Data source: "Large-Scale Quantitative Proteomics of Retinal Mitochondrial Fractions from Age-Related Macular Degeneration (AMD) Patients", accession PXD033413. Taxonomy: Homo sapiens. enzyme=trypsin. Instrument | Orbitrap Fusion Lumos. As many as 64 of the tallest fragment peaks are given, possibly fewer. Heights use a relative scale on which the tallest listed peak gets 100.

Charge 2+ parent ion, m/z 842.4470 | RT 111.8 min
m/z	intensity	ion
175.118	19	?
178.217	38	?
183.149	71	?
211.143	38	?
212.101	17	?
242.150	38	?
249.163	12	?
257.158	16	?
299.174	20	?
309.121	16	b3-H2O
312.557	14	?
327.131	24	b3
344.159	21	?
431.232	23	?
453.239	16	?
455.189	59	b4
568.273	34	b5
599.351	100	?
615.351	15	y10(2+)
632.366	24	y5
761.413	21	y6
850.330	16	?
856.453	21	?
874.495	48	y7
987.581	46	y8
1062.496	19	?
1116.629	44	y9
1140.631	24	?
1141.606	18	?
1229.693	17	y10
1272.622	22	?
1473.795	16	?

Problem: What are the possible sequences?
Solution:
1) (-17.03)-QSQQLELLESELRK: 99%

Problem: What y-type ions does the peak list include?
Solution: y5, y6, y7, y8, y9 and y10.